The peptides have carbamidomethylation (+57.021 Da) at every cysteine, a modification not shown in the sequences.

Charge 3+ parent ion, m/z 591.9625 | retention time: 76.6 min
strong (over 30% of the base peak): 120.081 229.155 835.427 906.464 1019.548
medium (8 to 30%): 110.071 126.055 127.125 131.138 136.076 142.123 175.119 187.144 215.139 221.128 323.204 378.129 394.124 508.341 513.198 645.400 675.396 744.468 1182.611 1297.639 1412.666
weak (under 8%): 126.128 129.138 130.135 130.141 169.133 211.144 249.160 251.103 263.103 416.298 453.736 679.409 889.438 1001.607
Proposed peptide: ITFDDYIACCVKLR 0.99
Modifications: only the fixed ones; Elemental formula: C78H124N20O23S2; Theoretical neutral mass: 1772.8590 Da; Mass error: +3.8 ppm; Intensity explained: 57%; Backbone bonds with an ion: 10 of 13; Protein: Sorcin (Sri, Q6P069); Protein positions: 154-167; Order not fixed by the main ion series: I1-T2, C10-V11, K12-L13
Peak labels: 906.464 y7, 120.081 immonium F, 1019.548 y8, 835.427 y6, 136.076 immonium Y, 378.129 int(FDD), 187.144 a2, 675.396 y5, 1182.611 y9, 1412.666 y11, 175.119 y1, 215.139 b2, 394.124 int(DDY), 1297.639 y10, 453.736 y7^2+, 263.103 int(FD), 416.298 y3, 889.438 y7-NH3

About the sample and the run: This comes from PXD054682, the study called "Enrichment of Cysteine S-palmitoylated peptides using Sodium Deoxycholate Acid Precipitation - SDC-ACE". The study's record names Acyrthosiphon pisum and Mus musculus. The sample: material: tissue membrane protein fraction (pooled TMT mix of six tissues); tmt channels: kidney, heart, brain, liver, brown adipose tissue, white adipose tissue (2 replicates each), tissue mixture; extract: SDC-ACE enriched de-palmitoylated peptides; method: TMTpro labelling, high pH RP fractionation, Orbitrap Exploris 480, HCD; fraction: high pH fraction 03. Digestion protease: trypsin. The data were collected using HCD fragmentation.